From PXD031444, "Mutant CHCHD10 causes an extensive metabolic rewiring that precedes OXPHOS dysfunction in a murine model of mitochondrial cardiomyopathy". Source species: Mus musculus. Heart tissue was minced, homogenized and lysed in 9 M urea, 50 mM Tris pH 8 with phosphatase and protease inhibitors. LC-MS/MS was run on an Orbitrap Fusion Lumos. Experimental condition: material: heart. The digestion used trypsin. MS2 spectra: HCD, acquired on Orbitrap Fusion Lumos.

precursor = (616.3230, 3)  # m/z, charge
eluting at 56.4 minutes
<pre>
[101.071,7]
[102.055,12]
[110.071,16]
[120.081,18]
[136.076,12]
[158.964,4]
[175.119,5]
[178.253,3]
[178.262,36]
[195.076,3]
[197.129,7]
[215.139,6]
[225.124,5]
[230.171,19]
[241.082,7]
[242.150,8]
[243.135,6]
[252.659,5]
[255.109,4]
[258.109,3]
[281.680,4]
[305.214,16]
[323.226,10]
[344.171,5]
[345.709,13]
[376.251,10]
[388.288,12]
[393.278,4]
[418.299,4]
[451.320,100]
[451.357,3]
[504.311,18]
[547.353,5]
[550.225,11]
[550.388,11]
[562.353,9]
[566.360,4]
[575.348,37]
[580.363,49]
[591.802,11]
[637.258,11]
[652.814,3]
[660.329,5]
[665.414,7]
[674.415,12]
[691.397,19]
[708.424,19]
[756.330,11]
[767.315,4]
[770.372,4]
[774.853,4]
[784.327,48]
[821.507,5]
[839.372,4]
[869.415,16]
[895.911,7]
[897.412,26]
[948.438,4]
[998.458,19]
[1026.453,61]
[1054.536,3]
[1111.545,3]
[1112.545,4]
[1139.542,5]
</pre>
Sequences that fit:
  DRYDSFIELQEK[+304.2071] (99%)
Modifications: a TMTpro tag on K12
Chemical formula: C76[13C]7H128N18[15N]2O27
Calculated monoisotopic mass: 1845.9433 Da
Intensity explained: 64%
Bond coverage: 8 of 11
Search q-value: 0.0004
Taxon: Mus musculus
Measured neutral mass: 1845.947 Da
Order taken from the database: D1-D4
Peak annotations:
* 101.07 = imm. Q
* 102.06 = imm. E
* 120.08 = imm. F
* 136.08 = imm. Y
* 215.14 = int IE-CO
* 225.12 = int IE-H2O
* 242.15 = int LQ
* 243.14 = int IE
* 255.11 = b2-NH3
* 258.11 = int QE
* 281.68 = y2-H2O 2+
* 305.21 = whole tag
* 345.71 = y3-H2O 2+
* 451.32 = y1
* 550.23 = b4
* 562.35 = y2-H2O
* 580.36 = y2
* 637.26 = b5
* 691.40 = y3-NH3
* 708.42 = y3
* 756.33 = a6
* 784.33 = b6
* 821.51 = y4
* 869.42 = a7
* 897.41 = b7
* 998.46 = a8
* 1026.45 = b8
* 1111.55 = a9
* 1112.55 = a9 M+1
* 1139.54 = b9